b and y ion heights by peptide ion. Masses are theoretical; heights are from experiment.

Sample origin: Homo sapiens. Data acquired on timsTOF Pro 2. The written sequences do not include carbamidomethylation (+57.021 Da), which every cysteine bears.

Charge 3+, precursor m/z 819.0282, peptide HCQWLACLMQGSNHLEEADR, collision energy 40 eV
298.097:0.65 "b2+"; 426.155:0.45 "b3+"; 435.209:0.49 "y7++"; 478.697:0.33 "b7++"; 490.226:0.69 "y4+"
535.239:1.00 "b8++"; 612.235:0.54 "b4+"; 619.268:0.33 "y5+"; 693.807:0.04 "y12++"; 725.319:0.36 "b5+"
732.352:0.22 "y6+"; 750.349:0.50 "y13++"; 796.356:0.52 "b6+"; 830.364:0.17 "y14++"; 865.883:0.53 "y15++"
922.425:0.38 "y16++"; 956.387:0.33 "b7+"; 983.429:0.66 "b16++"; 983.454:0.67 "y8+"; 1015.465:0.52 "y17++"
1047.951:0.15 "b17++"; 1069.471:0.57 "b8+"; 1070.486:0.12 "y9+"; 1079.494:0.08 "y18++"; 1127.508:0.29 "y10+"
1200.511:0.10 "b9+"; 1386.607:0.20 "y12+"

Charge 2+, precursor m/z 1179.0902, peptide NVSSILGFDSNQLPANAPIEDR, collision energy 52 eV
419.188:0.30 "y3+"; 501.267:0.71 "b5+"; 614.351:0.38 "b6+"; 629.325:0.81 "y5+"; 671.372:0.42 "b7+"
700.362:0.33 "y6+"; 814.405:0.59 "y7+"; 885.442:0.44 "y8+"; 933.468:0.06 "b9+"; 982.495:1.00 "y9+"
1095.579:0.44 "y10+"; 1223.638:0.40 "y11+"; 1262.601:0.40 "b12+"; 1337.681:0.40 "y12+"; 1375.685:0.31 "b13+"
1539.740:0.77 "y14+"

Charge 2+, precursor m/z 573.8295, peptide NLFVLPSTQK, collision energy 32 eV
228.134:1.00 "b2+"; 375.203:0.73 "b3+"; 474.271:0.84 "b4+"; 560.304:0.71 "y5+"; 673.388:0.89 "y6+"
684.408:0.51 "b6+"; 872.488:0.86 "b8+"; 919.525:0.75 "y8+"

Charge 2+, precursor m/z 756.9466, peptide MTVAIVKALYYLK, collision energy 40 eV
332.164:0.05 "b3+"; 403.201:0.21 "b4+"; 423.260:0.13 "y3+"; 516.285:1.00 "b5+"; 615.353:0.40 "b6+"
770.445:0.08 "y6+"; 898.540:0.04 "y7+"; 997.608:0.07 "y8+"; 1110.692:0.03 "y9+"; 1181.729:0.05 "y10+"

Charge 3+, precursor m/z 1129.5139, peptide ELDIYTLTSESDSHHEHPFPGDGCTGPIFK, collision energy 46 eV
358.161:0.80 "b3+"; 471.245:0.65 "b4+"; 696.834:0.72 "y13++"; 735.356:0.47 "b6+"; 949.488:0.35 "b8+"
1219.527:1.00 "y22++"; 1254.551:0.89 "b22++"; 1326.593:0.57 "y24++"; 1377.117:0.43 "y25++"

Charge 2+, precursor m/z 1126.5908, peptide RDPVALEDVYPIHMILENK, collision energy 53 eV
468.257:1.00 "b4+"; 747.407:0.45 "y6+"; 896.447:0.90 "b8+"; 995.516:0.75 "b9+"; 1158.579:0.57 "b10+"

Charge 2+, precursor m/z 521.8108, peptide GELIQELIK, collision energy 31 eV
413.239:0.80 "b4+"; 502.324:1.00 "y4+"; 630.382:0.52 "y5+"; 743.466:0.57 "y6+"; 856.550:0.60 "y7+"